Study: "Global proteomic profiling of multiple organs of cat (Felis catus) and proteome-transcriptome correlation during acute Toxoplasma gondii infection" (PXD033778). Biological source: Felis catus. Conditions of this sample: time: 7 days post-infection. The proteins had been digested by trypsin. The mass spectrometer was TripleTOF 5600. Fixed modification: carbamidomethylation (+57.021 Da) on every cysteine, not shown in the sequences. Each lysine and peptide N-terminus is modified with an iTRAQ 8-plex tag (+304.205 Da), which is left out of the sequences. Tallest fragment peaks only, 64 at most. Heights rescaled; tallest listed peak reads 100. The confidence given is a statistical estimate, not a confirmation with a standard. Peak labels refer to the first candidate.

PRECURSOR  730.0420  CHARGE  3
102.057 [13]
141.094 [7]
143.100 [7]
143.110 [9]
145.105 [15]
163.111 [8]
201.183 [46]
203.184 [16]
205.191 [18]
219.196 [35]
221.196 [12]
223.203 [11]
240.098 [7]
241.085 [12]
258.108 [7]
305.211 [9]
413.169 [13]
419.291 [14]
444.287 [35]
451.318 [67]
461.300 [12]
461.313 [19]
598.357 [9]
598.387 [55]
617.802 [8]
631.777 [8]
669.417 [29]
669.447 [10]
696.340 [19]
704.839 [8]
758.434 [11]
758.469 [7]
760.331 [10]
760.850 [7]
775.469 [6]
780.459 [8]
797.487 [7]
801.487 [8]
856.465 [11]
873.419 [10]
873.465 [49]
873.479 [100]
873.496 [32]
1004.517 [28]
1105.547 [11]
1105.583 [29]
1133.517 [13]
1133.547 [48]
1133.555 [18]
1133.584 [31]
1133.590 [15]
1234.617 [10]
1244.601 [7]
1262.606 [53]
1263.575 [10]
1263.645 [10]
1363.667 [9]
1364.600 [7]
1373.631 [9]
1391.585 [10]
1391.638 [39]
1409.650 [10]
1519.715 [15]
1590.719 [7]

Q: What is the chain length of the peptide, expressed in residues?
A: Length: 13 residues.

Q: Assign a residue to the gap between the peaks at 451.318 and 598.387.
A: They sit 147.069 apart, and that matches phenylalanine (F) (residue mass 147.068).

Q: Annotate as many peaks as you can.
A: {"451.318": "y1 +K", "598.387": "y2 +F", "669.417": "y3 +A", "797.487": "y4 +Q", "461.313": "b1 +R", "758.434": "b4 +PAE", "873.479": "b5 +D", "1004.517": "b6 +M", "1133.555": "b7 +E", "1262.606": "b8 +E", "1391.638": "b9 +E", "1519.715": "b10 +Q", "1590.719": "b11 +A", "780.459": "y4-17", "1244.601": "b8-18", "1373.631": "b9-18", "413.169": "int. PAED", "305.211": "whole tag"}

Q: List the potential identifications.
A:
1. RPAEDMEEEQAFK (confidence 0.99)

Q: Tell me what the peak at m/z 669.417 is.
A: That peak, m/z 669.417, is y3: the last 3 residues (AFK), charge 1+.